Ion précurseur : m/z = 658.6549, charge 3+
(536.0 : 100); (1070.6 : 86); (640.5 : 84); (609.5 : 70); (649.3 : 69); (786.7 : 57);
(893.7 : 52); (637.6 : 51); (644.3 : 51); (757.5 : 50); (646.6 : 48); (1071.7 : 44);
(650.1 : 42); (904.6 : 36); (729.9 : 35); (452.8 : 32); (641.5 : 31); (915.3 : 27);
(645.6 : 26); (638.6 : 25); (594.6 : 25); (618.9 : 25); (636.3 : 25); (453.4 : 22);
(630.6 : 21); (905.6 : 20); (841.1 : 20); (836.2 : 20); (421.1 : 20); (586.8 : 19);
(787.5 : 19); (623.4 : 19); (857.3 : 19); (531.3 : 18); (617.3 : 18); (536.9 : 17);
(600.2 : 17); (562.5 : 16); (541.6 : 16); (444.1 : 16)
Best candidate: KTSDVLLM(+15.99)PGEEFSYNK, probability 90%
Matched intensity: 39%; Precursor neutral mass: 1972.943 Da
Fragment matches: 536.0 [y9^2+], 1070.6 [y9], 609.5 [y10^2+], 644.3 [b6], 757.5 [b7], 1071.7 [y9 isotope], 904.6 [b8], 452.8 [b8^2+], 594.6 [b11^2+], 905.6 [b8 isotope], 857.3 [b15^2+], 531.3 [b5]

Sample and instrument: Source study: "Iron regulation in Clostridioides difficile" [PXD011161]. Source organism: Clostridioides difficile 050-P50-2011. Peptides were produced with trypsin as the protease. Spectra were recorded on LTQ Orbitrap Elite using CID fragmentation. Fragment m/z values are accurate only to about 0.5.